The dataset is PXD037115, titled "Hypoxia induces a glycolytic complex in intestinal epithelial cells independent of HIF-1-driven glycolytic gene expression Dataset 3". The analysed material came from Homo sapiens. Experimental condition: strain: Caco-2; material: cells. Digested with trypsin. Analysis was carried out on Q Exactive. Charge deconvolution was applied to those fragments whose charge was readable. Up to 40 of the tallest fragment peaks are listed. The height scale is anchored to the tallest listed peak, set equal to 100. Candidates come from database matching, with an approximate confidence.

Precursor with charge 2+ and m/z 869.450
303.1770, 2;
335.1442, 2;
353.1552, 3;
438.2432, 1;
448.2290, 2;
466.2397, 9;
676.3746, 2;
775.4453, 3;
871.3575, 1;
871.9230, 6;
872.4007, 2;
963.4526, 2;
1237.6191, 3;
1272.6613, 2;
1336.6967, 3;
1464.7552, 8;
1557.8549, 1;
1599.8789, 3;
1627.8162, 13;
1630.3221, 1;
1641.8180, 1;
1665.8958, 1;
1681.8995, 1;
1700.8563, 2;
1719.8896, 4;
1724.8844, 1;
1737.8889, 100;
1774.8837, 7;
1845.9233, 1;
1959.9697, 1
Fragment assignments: 963.4526 is y8, 1272.6613 is y11 +PIV, 353.1552 is b4, 466.2397 is b5 +I, 676.3746 is b7 +PI, 775.4453 is b8 +V, 335.1442 is b4-H2O, 448.2290 is b5-H2O, 438.2432 is a5, 1737.8889 is parent
Best hit: HGGTIPIVPTAEFQDR (prob. 90%)
Mods: none
Molecular formula: C77H120N22O24
Calculated monoisotopic mass: 1736.8846 Da
Intensity explained: 66%
Protein match: Glutamate dehydrogenase 1, mitochondrial (GLUD1, P00367)
Organism: Homo sapiens
Order not fixed by the main ion series: H1-T4, P6-I7, P9-R16